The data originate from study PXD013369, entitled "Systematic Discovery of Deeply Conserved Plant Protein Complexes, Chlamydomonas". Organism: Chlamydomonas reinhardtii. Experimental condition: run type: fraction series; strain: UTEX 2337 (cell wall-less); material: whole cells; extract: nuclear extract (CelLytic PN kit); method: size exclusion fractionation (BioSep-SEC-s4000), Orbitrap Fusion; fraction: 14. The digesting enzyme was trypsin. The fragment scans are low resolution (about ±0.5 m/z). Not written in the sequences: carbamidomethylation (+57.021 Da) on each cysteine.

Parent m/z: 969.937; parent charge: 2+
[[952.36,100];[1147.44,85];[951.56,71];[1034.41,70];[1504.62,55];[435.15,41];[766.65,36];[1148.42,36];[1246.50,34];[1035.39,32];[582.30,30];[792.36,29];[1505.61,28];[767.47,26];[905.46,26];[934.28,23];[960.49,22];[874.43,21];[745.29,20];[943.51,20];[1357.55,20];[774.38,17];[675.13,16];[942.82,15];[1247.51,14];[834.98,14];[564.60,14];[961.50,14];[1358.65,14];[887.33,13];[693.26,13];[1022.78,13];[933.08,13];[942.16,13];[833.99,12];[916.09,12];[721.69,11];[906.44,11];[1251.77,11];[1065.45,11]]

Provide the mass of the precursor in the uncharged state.
The neutral mass is 1937.859 Da, from (m/z − 1.00728) × 2.

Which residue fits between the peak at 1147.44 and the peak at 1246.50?
gap=99.06; residue=valine (V); residue mass=99.07

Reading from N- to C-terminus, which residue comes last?
Arginine [R].

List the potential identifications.
SYEEALVLCEYM(+15.99)PYR
P(correct): 99%
Could also be: nothing close

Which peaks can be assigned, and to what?
* 435.15 = y3
* 582.30 = y4
* 745.29 = y5
* 874.43 = y6
* 1034.41 = y7
* 1147.44 = y8
* 1246.50 = y9
* 693.26 = b6
* 792.36 = b7
* 905.46 = b8
* 1065.45 = b9
* 1357.55 = b11
* 1504.62 = b12
* 774.38 = b7-H2O
* 906.44 = b8+i
* 1035.39 = y7+i
* 1148.42 = y8+i
* 1247.51 = y9+i
* 1358.65 = b11+i
* 1505.61 = b12+i